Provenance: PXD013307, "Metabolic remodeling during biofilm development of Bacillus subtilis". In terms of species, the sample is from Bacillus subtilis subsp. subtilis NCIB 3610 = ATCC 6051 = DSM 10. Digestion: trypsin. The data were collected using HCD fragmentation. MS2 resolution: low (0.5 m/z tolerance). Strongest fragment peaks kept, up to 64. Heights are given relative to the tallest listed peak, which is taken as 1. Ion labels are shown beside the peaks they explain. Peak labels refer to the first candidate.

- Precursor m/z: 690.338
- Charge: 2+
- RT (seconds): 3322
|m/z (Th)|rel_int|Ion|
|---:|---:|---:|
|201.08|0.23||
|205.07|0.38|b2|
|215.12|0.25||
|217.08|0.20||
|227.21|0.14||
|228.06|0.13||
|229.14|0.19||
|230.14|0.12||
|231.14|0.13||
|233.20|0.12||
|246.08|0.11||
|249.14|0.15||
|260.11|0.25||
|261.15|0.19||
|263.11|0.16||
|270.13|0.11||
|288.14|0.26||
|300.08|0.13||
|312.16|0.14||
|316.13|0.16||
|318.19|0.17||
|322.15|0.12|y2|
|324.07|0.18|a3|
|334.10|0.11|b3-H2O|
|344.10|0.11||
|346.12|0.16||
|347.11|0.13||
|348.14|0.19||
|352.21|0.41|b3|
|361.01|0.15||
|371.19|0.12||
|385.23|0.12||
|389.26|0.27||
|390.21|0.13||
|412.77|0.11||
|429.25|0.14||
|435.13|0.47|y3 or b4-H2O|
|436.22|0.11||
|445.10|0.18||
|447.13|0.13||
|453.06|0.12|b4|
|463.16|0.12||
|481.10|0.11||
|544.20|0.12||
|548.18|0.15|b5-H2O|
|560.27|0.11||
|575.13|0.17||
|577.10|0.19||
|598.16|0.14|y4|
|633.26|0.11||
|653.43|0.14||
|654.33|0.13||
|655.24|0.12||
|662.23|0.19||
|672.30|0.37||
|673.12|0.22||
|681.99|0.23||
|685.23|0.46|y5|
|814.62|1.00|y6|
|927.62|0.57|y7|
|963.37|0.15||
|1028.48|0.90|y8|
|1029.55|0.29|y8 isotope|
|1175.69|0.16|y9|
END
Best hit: M(+15.99)GFTIESYLFR (secure, 99%)
Modifications: oxidation on M1 | Chemical formula: C64H94N14O18S | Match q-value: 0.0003 | From protein: Uncharacterized N-acetyltransferase YhdJ (yhdJ, O07579) | Protein positions: 129-139 | Neutral mass: 1378.661 Da